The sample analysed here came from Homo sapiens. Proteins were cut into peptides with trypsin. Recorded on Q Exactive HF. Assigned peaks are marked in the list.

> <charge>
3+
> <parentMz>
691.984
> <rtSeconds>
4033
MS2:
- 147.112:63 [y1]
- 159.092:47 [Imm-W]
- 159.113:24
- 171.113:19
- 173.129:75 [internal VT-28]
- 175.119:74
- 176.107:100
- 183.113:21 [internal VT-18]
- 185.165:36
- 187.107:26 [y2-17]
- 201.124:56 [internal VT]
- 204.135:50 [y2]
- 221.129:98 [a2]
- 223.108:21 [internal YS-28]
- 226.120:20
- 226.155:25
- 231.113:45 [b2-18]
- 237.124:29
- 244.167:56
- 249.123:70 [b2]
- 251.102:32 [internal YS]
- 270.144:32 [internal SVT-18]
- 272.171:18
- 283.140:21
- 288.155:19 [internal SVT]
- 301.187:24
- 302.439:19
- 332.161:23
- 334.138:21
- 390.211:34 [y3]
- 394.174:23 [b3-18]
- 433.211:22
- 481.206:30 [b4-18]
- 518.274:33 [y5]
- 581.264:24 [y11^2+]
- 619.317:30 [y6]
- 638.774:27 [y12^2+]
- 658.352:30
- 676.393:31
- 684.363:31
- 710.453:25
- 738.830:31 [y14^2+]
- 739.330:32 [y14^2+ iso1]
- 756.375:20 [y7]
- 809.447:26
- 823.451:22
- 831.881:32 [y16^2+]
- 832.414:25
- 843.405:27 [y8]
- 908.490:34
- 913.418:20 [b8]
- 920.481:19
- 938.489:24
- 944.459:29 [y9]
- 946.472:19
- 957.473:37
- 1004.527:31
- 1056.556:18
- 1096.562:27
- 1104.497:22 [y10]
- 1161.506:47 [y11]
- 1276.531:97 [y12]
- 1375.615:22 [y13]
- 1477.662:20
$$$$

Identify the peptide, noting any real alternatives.
FTYSVTVDGC(+57.02)TSHTGAWGK
How sure: 99%

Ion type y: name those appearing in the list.
y1, y2, y3, y5, y6, y7, y8, y9, y10, y11, y12, y13, y14 and y16.